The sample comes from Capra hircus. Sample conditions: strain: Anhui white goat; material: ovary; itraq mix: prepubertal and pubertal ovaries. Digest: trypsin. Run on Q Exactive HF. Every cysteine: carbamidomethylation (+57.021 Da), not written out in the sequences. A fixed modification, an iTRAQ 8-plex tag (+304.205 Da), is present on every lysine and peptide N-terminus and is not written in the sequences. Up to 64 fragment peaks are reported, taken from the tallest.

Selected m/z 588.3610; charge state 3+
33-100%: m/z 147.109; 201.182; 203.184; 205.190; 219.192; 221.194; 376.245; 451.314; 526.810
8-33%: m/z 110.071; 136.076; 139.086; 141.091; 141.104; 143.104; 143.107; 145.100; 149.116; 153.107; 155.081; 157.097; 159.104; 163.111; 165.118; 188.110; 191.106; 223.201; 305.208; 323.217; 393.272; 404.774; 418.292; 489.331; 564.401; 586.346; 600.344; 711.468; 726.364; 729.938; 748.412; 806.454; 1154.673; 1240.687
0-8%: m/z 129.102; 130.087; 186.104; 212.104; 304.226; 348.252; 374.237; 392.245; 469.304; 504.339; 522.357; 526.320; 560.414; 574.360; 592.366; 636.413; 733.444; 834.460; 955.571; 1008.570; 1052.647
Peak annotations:
tag ion: 305.208
a1: 348.252
b1: 376.245
b2(2+): 404.774
y1: 451.314
b3(2+): 469.304
b4(2+): 526.810
y2: 564.401
b5(2+): 600.344
y3: 711.468
Top candidate: AKEDFLK
Confidence: 0.99
Modified residues: only the fixed ones | Molecular formula: C60[13C]21H135N18[15N]3O21 | Precursor error: -8.2 ppm | Bonds covered: 6 of 6 | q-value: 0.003 | Observed mass: 1762.061 Da | Stretches of unproven order: none